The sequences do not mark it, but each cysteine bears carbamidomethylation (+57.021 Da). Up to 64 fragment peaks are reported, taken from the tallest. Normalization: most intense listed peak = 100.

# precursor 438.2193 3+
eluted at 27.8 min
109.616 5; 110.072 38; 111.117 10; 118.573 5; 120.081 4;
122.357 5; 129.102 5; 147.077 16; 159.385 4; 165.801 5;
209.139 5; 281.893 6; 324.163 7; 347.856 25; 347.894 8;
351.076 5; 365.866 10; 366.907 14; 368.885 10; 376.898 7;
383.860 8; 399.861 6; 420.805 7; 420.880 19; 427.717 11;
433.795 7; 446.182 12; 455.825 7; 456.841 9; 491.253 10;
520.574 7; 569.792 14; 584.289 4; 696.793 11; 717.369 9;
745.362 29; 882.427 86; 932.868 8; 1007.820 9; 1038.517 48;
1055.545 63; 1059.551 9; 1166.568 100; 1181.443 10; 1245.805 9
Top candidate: RECISVHVGQAG
P(correct): 99%
Chemical formula: C53H89N19O18S; Share of listed intensity explained: 49%; Precursor neutral mass: 1311.636 Da
Peak identities: 147.077: y2, 446.182: b3, 745.362: b6, 882.427: b7, 491.253: b8++, 1038.517: b9, 1166.568: b10, 717.369: a6, 110.072: immonium H

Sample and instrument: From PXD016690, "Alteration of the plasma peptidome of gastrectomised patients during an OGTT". The origin of the sample is Homo sapiens. The study asks how gastric surgery changes the plasma gut hormone response to an oral glucose tolerance test. Plasma from gastrectomised and control individuals was profiled by peptidomics to monitor insulin and incretin peptides together. Conditions of this sample: material: blood plasma; extract: acetonitrile precipitation and HLB solid-phase extraction (peptides). Undigested sample; no protease applied. Recorded on Q Exactive.